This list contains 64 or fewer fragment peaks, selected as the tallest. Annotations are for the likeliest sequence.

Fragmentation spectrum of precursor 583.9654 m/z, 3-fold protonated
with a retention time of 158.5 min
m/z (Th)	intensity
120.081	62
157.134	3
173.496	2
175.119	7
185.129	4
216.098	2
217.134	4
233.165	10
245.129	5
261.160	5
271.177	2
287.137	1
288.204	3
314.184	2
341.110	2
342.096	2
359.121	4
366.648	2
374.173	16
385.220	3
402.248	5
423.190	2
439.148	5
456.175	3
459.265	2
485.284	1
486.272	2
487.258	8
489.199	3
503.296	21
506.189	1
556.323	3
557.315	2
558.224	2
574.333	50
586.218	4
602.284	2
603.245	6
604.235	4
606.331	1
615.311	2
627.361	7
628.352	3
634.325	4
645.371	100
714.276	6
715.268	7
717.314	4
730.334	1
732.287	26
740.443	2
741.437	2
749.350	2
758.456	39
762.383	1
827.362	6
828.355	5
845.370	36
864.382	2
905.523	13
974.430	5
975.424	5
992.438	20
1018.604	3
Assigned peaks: 175.119 (y1 +R), 288.204 (y2 +I), 402.248 (y3 +N), 503.296 (y4 +T), 574.333 (y5 +A), 645.371 (y6 +A), 758.456 (y7 +I), 905.523 (y8 +F), 1018.604 (y9 +L), 359.121 (b3 +QDD), 456.175 (b4 +P), 603.245 (b5 +F), 732.287 (b6 +E), 845.370 (b7 +L), 992.438 (b8 +F), 271.177 (y2-NH3), 385.220 (y3-NH3), 485.284 (y4-H2O), 486.272 (y4-NH3), 556.323 (y5-H2O), 627.361 (y6-H2O), 314.184 (y6-H2O^2), 740.443 (y7-H2O), 341.110 (b3-H2O), 342.096 (b3-NH3), 439.148 (b4-NH3), 586.218 (b5-NH3), 714.276 (b6-H2O), 827.362 (b7-H2O), 974.430 (b8-H2O), 216.098 (a2), 157.134 (IA-CO internal), 185.129 (IA internal), 217.134 (PF-CO internal), 233.165 (LF-CO internal), 245.129 (PF internal), 261.160 (LF internal), 287.137 (ATN internal), 374.173 (PFE internal), 487.258 (PFEL internal), 489.199 (DPFE internal), 634.325 (PFELF internal), 120.081 (Imm-F)
Peptide call: QDDPFELFIAATNIR [confident, 99%]
PTMs: none
Theoretical neutral mass: 1748.8733 Da
Precursor error: +0.6 ppm
Share of listed intensity explained: 90%
Cleavages seen: 12 of 14
Taxon: Homo sapiens
Observed mass: 1748.874 Da
Stretches of unproven order: Q1-D3

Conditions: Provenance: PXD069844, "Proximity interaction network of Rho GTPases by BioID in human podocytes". Biological source: Homo sapiens. Conditions of this sample: material: immortalized podocytes, streptavidin pulldown. The digestion used trypsin. Run on Orbitrap Fusion.